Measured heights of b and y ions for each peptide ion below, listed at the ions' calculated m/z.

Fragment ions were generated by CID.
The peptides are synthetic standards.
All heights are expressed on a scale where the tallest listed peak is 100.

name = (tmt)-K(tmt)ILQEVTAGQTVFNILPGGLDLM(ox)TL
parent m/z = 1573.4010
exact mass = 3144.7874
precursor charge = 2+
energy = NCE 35
587.428[5][b1] 700.512[11][b2] 813.596[6][b3] 835.423[1][y8] 864.027[3][b12^2+] 932.476[100][y9]
937.561[5][b13^2+] 941.655[8][b4] 994.583[16][b14^2+] 1045.560[25][y10] 1051.125[14][b15^2+] 1070.697[17][b5]
1107.667[21][b16^2+] 1158.644[2][y11] 1169.766[22][b6] 1184.704[1][b18^2+] 1213.215[1][b19^2+] 1269.757[5][b20^2+]
1270.813[17][b7] 1272.687[4][y12] 1327.270[10][b21^2+] 1341.851[26][b8] 1383.812[5][b22^2+] 1398.872[7][b9]
1419.755[5][y13] 1457.330[2][b23^2+] 1507.854[3][b24^2+] 1526.931[19][b10] 1627.978[11][b11] 1727.047[25][b12]
1804.951[5][y17] 1874.115[22][b13] 1875.988[3][y18] 1977.036[1][y19] 1988.158[16][b14]

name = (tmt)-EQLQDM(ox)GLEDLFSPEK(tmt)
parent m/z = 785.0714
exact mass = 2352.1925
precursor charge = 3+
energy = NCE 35
301.689[1][y3^2+] 345.205[3][y4^2+] 359.213[3][b1] 376.276[26][y1] 475.281[3][y6^2+] 487.271[4][b2]
505.318[15][y2] 597.316[3][y8^2+] 600.355[3][b3] 602.371[4][y3] 653.858[5][y9^2+] 682.369[3][y10^2+]
689.403[3][y4] 728.414[100][b4] 755.887[12][y11^2+] 813.400[2][y12^2+] 843.441[2][b5] 877.429[2][y13^2+]
949.556[6][y6] 990.476[4][b6] 1047.498[3][b7] 1064.583[7][y7] 1193.625[10][y8] 1306.709[1][y9]
1363.731[18][y10]

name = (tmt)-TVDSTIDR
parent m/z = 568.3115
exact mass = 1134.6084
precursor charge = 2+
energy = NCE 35
175.119[17][y1] 290.146[3][y2] 331.218[6][b1] 403.230[2][y3] 430.286[5][b2] 504.278[3][y4]
545.313[100][b3] 591.310[80][y5] 632.345[4][b4] 706.337[7][y6] 733.393[13][b5] 805.405[8][y7]
846.477[10][b6] 961.504[60][b7]

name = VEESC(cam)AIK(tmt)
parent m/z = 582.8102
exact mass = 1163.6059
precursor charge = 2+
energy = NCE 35
229.118[9][b2] 358.161[7][b3] 360.717[1][y4^2+] 376.276[100][y1] 404.233[2][y5^2+] 445.193[6][b4]
468.755[17][y6^2+] 489.360[38][y2] 533.276[9][y7^2+] 560.397[71][y3] 605.224[9][b5] 676.261[14][b6]
720.428[14][y4] 789.345[37][b7] 807.460[16][y5] 936.502[9][y6]

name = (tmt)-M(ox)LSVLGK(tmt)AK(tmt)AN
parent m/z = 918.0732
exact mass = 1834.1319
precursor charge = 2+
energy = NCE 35
377.206[5][b1] 490.290[2][b2] 495.329[2][y5^2+] 523.840[1][y6^2+] 561.356[10][y3] 577.322[5][b3]
580.382[2][y7^2+] 602.380[6][b7^2+] 629.916[3][y8^2+] 632.393[8][y4] 673.432[4][y9^2+] 676.390[7][b4]
729.974[9][y10^2+] 789.474[30][b5] 816.528[36][b9^2+] 846.496[4][b6] 852.046[100][b10^2+] 989.651[10][y5]
1046.672[24][y6] 1159.756[14][y7] 1203.754[5][b7] 1258.825[3][y8] 1274.791[4][b8] 1345.857[8][y9]
1458.941[7][y10]

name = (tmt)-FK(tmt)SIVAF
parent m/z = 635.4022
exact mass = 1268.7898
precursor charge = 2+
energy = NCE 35
377.239[2][b1] 467.810[70][b4^2+] 517.344[100][b5^2+] 552.863[75][b6^2+] 734.497[1][b2] 821.529[1][b3]
893.566[3][y6] 934.613[4][b4] 1033.681[2][b5]

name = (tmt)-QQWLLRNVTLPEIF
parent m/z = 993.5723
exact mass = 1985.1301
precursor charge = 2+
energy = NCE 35
358.229[4][b1] 486.287[3][b2] 505.266[18][y4] 584.843[5][b7^2+] 618.350[3][y5] 634.377[7][b8^2+]
672.367[4][b3] 684.901[29][b9^2+] 719.397[9][y6] 741.443[63][b10^2+] 785.451[7][b4] 789.970[4][b11^2+]
814.962[2][y13^2+] 818.466[1][y7] 854.491[100][b12^2+] 898.535[7][b5] 911.033[65][b13^2+] 932.509[2][y8]
1054.636[3][b6] 1088.610[5][y9] 1168.679[2][b7] 1201.694[5][y10] 1267.747[10][b8] 1314.778[3][y11]
1368.795[9][b9] 1481.879[55][b10] 1500.857[4][y12] 1628.916[2][y13] 1707.974[1][b12]

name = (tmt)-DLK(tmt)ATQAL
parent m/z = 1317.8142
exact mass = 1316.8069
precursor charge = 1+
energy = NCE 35
458.281[2][b2] 815.539[57][b3] 860.540[17][y6] 886.576[45][b4] 973.624[100][y7] 987.624[27][b5]
1115.682[92][b6] 1186.720[93][b7]

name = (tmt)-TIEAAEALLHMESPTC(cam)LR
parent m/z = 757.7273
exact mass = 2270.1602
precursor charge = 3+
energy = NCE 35
288.203[3][y2] 331.218[1][b1] 444.302[3][b2] 448.234[3][y3] 549.281[3][y4] 565.758[68][y9^2+]
573.345[12][b3] 622.300[18][y10^2+] 639.866[85][b10^2+] 644.382[21][b4] 646.334[32][y5] 678.842[7][y11^2+]
705.387[50][b11^2+] 714.360[28][y12^2+] 715.419[28][b5] 733.366[65][y6] 769.908[26][b12^2+] 778.882[3][y13^2+]
813.424[31][b13^2+] 814.400[7][y14^2+] 844.461[38][b6] 849.919[4][y15^2+] 862.409[88][y7] 912.474[3][b15^2+]
914.440[4][y16^2+] 915.498[65][b7] 970.982[3][y17^2+] 992.490[4][b16^2+] 993.449[100][y8] 1028.583[57][b8]
1049.031[7][b17^2+] 1130.508[54][y9] 1141.667[62][b9] 1243.592[7][y10] 1356.676[4][y11]

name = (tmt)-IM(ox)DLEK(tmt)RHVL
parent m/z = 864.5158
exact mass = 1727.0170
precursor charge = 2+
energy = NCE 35
343.254[12][b1] 368.229[3][y3] 441.298[4][y5^2+] 490.290[2][b2] 505.819[2][y6^2+] 524.330[8][y4]
562.361[48][y7^2+] 602.854[2][b6^2+] 605.317[48][b3] 619.875[10][y8^2+] 680.905[19][b7^2+] 693.392[7][y9^2+]
718.401[8][b4] 749.434[42][b8^2+] 798.968[100][b9^2+] 847.443[67][b5] 881.588[66][y5] 1010.631[7][y6]
1123.715[89][y7] 1204.701[4][b6] 1238.742[6][y8] 1360.802[5][b7] 1385.777[7][y9]

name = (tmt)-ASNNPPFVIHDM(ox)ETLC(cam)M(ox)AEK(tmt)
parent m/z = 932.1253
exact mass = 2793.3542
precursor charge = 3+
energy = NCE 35
376.276[22][y1] 502.282[6][b3] 505.318[11][y2] 576.355[22][y3] 616.325[50][b4] 653.859[11][b10^2+]
711.372[50][b11^2+] 713.378[6][b5] 723.391[11][y4] 784.890[22][b12^2+] 813.362[33][y11^2+] 849.411[33][b13^2+]
869.904[17][y12^2+] 883.422[56][y5] 899.935[100][b14^2+] 956.477[17][b15^2+] 957.499[22][b7] 996.506[17][y6]
1036.493[6][b16^2+] 1056.568[33][b8] 1090.025[17][y16^2+] 1097.553[22][y7] 1145.529[11][b18^2+] 1147.047[6][y17^2+]
1169.652[50][b9] 1210.050[11][b19^2+] 1226.596[6][y8] 1247.584[6][y19^2+] 1373.631[6][y9] 1488.658[11][y10]

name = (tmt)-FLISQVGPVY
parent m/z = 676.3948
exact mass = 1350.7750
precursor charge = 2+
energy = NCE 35
378.202[18][y3] 435.224[41][y4] 490.323[6][b2] 534.292[29][y5] 603.407[44][b3] 662.351[15][y6]
690.439[3][b4] 749.383[9][y7] 818.497[38][b5] 917.566[100][b6] 974.587[68][b7] 975.551[26][y9]

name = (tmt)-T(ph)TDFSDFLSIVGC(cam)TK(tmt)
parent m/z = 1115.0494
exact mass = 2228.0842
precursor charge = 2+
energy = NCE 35
376.276[34][y1] 411.184[14][b1] 477.323[9][y2] 497.284[9][y7^2+] 512.232[6][b2] 627.259[57][b3]
637.354[11][y3] 684.873[11][y10^2+] 694.376[100][y4] 728.389[6][y11^2+] 774.327[51][b4] 793.444[74][y5]
859.437[14][y13^2+] 861.359[17][b5] 906.528[34][y6] 909.961[34][y14^2+] 976.386[83][b6] 993.560[94][y7]
1106.644[29][y8] 1123.455[6][b7] 1236.539[40][b8] 1253.713[100][y9] 1323.571[3][b9] 1368.740[17][y10]
1436.655[6][b10] 1455.771[20][y11] 1535.723[23][b11] 1592.745[9][b12] 1602.840[60][y12] 1717.867[6][y13]
1818.915[20][y14] 1853.823[6][b14]

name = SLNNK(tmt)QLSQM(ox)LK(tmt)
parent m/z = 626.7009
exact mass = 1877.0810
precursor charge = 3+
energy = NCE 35
318.701[4][y3^2+] 376.276[92][y1] 382.731[12][y4^2+] 393.737[8][b5^2+] 426.247[35][y5^2+] 429.209[4][b4]
457.766[23][b6^2+] 482.789[27][y6^2+] 489.360[77][y2] 514.309[73][b7^2+] 546.818[15][y7^2+] 557.825[19][b8^2+]
621.854[4][b9^2+] 636.395[58][y3] 695.372[38][b10^2+] 725.447[8][y8^2+] 751.914[38][b11^2+] 764.454[42][y4]
782.468[35][y9^2+] 786.467[19][b5] 839.490[19][y10^2+] 851.486[100][y5] 914.526[15][b6] 964.570[12][y6]
1027.610[19][b7] 1092.628[4][y7] 1114.642[12][b8]